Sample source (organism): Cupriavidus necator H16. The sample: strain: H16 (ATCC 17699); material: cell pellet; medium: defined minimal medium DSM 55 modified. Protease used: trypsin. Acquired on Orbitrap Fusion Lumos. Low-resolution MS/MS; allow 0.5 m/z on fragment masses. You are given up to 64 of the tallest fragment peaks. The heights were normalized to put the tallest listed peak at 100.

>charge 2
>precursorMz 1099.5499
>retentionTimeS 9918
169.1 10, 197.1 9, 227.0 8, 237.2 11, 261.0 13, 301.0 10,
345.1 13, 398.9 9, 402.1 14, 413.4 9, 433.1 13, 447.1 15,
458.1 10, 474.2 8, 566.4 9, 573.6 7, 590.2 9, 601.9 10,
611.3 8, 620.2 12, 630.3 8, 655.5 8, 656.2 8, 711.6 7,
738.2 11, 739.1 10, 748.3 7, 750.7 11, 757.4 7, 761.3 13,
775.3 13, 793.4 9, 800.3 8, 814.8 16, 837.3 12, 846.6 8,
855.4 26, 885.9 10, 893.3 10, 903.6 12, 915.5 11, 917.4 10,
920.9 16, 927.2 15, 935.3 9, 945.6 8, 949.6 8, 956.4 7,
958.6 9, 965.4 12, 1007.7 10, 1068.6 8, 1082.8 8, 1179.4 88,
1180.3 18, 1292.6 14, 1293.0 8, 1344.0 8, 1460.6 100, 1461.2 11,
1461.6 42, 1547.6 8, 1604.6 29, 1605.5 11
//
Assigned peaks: 261.0: b2, 345.1: y3, 447.1: b4, 474.2: y4-H2O, 590.2: y11²⁺, 620.2: y6, 738.2: b7, 917.4: y9-H2O, 935.3: y9, 1179.4: y11, 1180.3: y11 iso1, 1292.6: y12, 1460.6: y14, 1547.6: y15, 1604.6: y16, 1605.5: y16 iso1
Match: M(ox)LADFGSPALPFDTVAGFIGR
Match confidence: high
Also possible: n/a
PTMs: oxidation on M1 | Theoretical neutral mass: 2197.0878 Da | Mass error: -1.2 ppm | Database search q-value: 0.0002 | Neutral mass: 2197.085 Da